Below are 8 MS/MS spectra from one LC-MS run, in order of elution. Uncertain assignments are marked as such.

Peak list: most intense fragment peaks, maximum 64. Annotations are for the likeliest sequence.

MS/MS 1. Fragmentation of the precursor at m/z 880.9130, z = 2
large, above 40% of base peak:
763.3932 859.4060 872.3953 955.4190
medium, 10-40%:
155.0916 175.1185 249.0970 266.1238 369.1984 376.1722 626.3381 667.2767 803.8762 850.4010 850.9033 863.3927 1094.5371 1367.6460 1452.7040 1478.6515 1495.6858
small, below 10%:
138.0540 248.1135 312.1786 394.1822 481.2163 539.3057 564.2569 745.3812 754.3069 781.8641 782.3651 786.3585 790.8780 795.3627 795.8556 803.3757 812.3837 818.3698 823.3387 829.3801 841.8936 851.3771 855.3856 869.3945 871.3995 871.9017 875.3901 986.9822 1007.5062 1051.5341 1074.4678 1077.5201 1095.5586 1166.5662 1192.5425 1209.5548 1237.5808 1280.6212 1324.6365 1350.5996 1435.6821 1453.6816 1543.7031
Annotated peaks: 175.1185 [y1], 248.1135 [b2-H2O], 249.0970 [b2-NH3], 266.1238 [b2], 312.1786 [y2], 369.1984 [y3], 376.1722 [b3-H2O], 394.1822 [b3], 481.2163 [b4], 539.3057 [y5], 626.3381 [y6], 667.2767 [b6], 745.3812 [y7-H2O], 754.3069 [b7], 763.3932 [y7], 803.3757 [y15-H2O²⁺], 803.8762 [y15-NH3²⁺], 812.3837 [y15²⁺], 823.3387 [b8-H2O], 871.9017 [precursor-H2O²⁺], 872.3953 [precursor-NH3²⁺], 1007.5062 [y9], 1077.5201 [y10-NH3], 1094.5371 [y10], 1192.5425 [y11-NH3], 1209.5548 [y11], 1280.6212 [y12], 1350.5996 [y13-NH3], 1367.6460 [y13], 1478.6515 [y14-NH3], 1495.6858 [y14]
Best match: HQQSADSSR[+0.9840]HSGIGHR, highly likely, 90%
Chemical formula: C69H109N29O26 | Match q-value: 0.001

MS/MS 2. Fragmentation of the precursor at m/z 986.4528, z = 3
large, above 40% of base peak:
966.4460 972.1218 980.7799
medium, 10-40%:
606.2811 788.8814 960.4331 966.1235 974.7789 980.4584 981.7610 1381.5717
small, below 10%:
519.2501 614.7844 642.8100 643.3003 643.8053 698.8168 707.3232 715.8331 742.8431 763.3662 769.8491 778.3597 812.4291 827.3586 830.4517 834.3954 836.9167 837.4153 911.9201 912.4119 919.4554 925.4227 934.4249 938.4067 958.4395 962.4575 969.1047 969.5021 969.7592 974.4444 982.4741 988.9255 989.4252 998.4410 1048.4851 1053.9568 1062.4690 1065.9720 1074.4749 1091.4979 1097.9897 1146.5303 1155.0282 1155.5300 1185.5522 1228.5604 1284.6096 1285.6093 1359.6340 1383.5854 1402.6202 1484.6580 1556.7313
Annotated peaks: 519.2501 [y5], 606.2811 [y6], 614.7844 [b12²⁺], 643.3003 [b13²⁺], 698.8168 [b14-NH3²⁺], 707.3232 [b14²⁺], 742.8431 [b15²⁺], 763.3662 [y7], 769.8491 [b16-NH3²⁺], 778.3597 [b16²⁺], 834.3954 [y8], 962.4575 [y9], 980.7799 [precursor-NH3³⁺], 998.4410 [b20²⁺], 1053.9568 [b21-NH3²⁺], 1062.4690 [b21²⁺], 1074.4749 [y10-NH3], 1091.4979 [y10], 1097.9897 [b22²⁺], 1228.5604 [b12], 1402.6202 [y13]
Best match: QSGTRHTQTSSGGQAASSHEQAR[+0.9840]SSAGER, about even, 40%

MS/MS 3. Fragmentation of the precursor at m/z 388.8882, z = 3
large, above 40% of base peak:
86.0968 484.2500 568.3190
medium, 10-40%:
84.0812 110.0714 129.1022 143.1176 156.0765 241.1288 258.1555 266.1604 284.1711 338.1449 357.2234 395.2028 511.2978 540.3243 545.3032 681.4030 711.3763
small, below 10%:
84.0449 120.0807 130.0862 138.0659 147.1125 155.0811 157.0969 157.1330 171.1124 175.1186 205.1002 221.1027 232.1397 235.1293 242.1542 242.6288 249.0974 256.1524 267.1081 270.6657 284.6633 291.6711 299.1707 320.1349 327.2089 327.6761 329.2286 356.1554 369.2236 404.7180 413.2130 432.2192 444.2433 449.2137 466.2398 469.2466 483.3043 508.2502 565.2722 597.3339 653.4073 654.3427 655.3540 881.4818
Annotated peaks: 84.0449 [imm(E-H2O)], 84.0812 [imm(K-NH3)], 86.0968 [imm(L/I)], 110.0714 [imm(H)], 129.1022 [y1-H2O], 130.0862 [y1-NH3], 143.1176 [int(GL-CO)], 147.1125 [y1], 155.0811 [int(PG)], 171.1124 [int(GL)], 241.1288 [b2-NH3], 242.6288 [y4²⁺], 249.0974 [int(EH-H2O)], 256.1524 [b5²⁺], 258.1555 [b2], 266.1604 [y2-H2O], 267.1081 [int(EH)], 284.1711 [y2], 284.6633 [b6²⁺], 299.1707 [y5²⁺], 320.1349 [int(AEH-H2O)], 329.2286 [a3], 338.1449 [int(AEH)], 357.2234 [b3], 395.2028 [y3-H2O], 404.7180 [y8²⁺], 413.2130 [y3], 466.2398 [y4-H2O], 483.3043 [a5], 484.2500 [y4], 511.2978 [b5], 540.3243 [a6], 568.3190 [b6], 597.3339 [y5], 653.4073 [a7], 681.4030 [b7], 711.3763 [y7], 881.4818 [b9]
Best match: TRVPGGLAEHK, almost certain, 99%
Chemical formula: C50H85N17O15 | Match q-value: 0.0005 | Peptide ends: one end was not made by the enzyme

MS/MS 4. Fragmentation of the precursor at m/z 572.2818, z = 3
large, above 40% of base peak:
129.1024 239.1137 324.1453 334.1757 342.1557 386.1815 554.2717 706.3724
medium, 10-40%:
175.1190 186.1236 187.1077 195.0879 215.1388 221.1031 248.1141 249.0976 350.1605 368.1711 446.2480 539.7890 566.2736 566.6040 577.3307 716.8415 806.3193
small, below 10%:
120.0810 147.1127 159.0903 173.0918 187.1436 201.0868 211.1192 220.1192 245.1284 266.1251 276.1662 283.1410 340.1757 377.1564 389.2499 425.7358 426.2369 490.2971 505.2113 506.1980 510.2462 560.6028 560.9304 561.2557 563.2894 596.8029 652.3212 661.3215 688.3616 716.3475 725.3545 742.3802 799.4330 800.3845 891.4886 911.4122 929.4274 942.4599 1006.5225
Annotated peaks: 159.0903 [imm(W)], 175.1190 [y1], 186.1236 [y3-H2O²⁺], 248.1141 [b2-H2O], 249.0976 [b2-NH3], 266.1251 [b2], 276.1662 [y2], 377.1564 [b3-NH3], 389.2499 [y3], 446.2480 [y8²⁺], 490.2971 [y4], 505.2113 [b4-H2O], 506.1980 [b4-NH3], 566.2736 [precursor-H2O³⁺], 566.6040 [precursor-NH3³⁺], 577.3307 [y5], 596.8029 [y10²⁺], 652.3212 [y11-H2O²⁺], 661.3215 [y11²⁺], 688.3616 [y6-H2O], 706.3724 [y6], 716.3475 [y12-H2O²⁺], 716.8415 [y12-NH3²⁺], 725.3545 [y12²⁺], 806.3193 [b6-H2O], 891.4886 [y8], 1006.5225 [y9]
Best match: QHQEWDGKESTITR, highly likely, 90%
Chemical formula: C72H111N23O26 | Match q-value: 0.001 | Peptide ends: one end was not made by the enzyme

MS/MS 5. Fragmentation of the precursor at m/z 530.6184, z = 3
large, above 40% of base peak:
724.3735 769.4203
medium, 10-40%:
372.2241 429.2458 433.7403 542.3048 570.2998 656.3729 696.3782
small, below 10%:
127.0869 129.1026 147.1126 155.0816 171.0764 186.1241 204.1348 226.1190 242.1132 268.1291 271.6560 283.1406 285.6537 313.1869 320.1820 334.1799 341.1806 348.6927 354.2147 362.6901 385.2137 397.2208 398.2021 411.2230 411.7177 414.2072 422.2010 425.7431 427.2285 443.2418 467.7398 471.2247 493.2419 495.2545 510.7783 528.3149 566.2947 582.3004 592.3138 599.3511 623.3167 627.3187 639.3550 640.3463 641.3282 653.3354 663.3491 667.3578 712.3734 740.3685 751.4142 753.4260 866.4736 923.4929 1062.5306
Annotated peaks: no assignments
Best match: unassigned

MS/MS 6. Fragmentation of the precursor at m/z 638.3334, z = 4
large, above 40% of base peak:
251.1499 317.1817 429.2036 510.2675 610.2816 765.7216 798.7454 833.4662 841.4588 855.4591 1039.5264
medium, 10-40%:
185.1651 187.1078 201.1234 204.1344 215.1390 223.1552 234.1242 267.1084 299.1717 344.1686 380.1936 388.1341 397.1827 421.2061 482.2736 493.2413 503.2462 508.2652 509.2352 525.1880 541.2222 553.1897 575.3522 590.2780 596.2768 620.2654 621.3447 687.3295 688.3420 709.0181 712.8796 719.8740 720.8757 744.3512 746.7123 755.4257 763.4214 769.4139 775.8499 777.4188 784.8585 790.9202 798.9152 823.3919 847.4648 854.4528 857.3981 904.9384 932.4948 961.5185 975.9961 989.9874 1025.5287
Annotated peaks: 187.1078 [y2-NH3], 204.1344 [y2], 299.1717 [y3-H2O], 317.1817 [y3], 344.1686 [y7²⁺], 429.2036 [y9²⁺], 503.2462 [y5], 541.2222 [int(P[+15.9949]GPSGE)], 590.2780 [y6], 687.3295 [y7], 709.0181 [y21³⁺], 744.3512 [y8], 746.7123 [y22³⁺], 765.7216 [y23³⁺], 790.9202 [b16²⁺], 798.7454 [y24³⁺], 847.4648 [b17²⁺], 857.3981 [y9], 932.4948 [b19²⁺]
Best match: GVVGLP[+15.9949]GQRGERGFPGLP[+15.9949]GPSGEP[+15.9949]GK, less likely, 15%; else GVVGLPGQRGERGFP[+15.9949]GLP[+15.9949]GPSGEP[+15.9949]GK, less likely, 15%
The site of the modification is ambiguous.

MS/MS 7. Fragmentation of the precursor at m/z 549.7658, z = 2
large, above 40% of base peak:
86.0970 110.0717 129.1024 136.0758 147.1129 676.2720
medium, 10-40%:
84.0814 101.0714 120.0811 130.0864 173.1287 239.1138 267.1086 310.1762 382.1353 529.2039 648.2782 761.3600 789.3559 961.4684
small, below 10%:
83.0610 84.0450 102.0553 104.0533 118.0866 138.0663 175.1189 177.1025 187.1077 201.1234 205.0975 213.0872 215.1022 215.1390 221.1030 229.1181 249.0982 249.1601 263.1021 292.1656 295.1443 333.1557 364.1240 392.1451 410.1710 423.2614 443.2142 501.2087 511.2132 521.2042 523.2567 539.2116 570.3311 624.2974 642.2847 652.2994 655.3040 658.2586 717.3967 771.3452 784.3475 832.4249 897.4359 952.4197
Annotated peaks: 84.0450 [imm(E-H2O)], 84.0814 [imm(K-NH3)], 86.0970 [imm(L/I)], 102.0553 [imm(E)], 110.0717 [imm(H)], 120.0811 [imm(F)], 129.1024 [y1-H2O], 130.0864 [y1-NH3], 136.0758 [imm(Y)], 147.1129 [y1], 239.1138 [a2], 249.0982 [b2-H2O], 263.1021 [int(DF)], 267.1086 [b2], 292.1656 [y2-H2O], 295.1443 [int(FF)], 310.1762 [y2], 364.1240 [b3-H2O], 382.1353 [b3], 392.1451 [int(EDF)], 410.1710 [int(DFF)], 423.2614 [y3], 501.2087 [a4], 523.2567 [int(DFFL)], 529.2039 [b4], 539.2116 [int(EDFF)], 570.3311 [y4], 648.2782 [a5], 658.2586 [b5-H2O], 676.2720 [b5], 717.3967 [y5], 761.3600 [a6], 771.3452 [b6-H2O], 789.3559 [b6], 832.4249 [y6], 952.4197 [b7], 961.4684 [y7]
Best match: HEDFFLYK, almost certain, 99%
Chemical formula: C54H71N11O14 | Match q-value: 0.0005 | Peptide ends: one end was not made by the enzyme

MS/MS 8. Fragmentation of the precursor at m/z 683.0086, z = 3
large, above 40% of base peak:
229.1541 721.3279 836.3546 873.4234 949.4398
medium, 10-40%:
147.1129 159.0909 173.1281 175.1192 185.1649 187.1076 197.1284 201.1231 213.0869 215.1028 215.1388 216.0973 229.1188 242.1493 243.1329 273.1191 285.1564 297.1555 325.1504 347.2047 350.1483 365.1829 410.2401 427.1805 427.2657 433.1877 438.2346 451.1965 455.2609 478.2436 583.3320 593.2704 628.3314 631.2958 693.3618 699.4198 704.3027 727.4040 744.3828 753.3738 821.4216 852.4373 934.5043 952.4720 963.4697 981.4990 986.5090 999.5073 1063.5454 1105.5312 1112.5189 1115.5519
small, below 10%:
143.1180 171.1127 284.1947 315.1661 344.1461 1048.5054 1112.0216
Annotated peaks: 173.1281 [a2], 175.1192 [y1], 201.1231 [b2], 273.1191 [int(SQG)], 285.1564 [int(QGV)], 297.1555 [int(VSQ-H2O)], 315.1661 [int(VSQ)], 347.2047 [y3], 478.2436 [y4], 593.2704 [y5], 628.3314 [b6], 704.3027 [y6-NH3], 721.3279 [y6], 727.4040 [b7], 836.3546 [y7], 949.4398 [y8], 981.4990 [b10-H2O], 999.5073 [b10], 1048.5054 [y9], 1105.5312 [y10]
Best match: LSLQDAVSQGVIDQDMATR, highly likely, 90%
Chemical formula: C84H143N25O32S

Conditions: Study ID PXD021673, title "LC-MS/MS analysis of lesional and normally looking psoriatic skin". The specimen is from Homo sapiens. The sample: material: healthy skin; clinical group: healthy volunteer. Proteolysis was carried out with trypsin. Mass spectrometer: Q Exactive. Fragmentation method: HCD.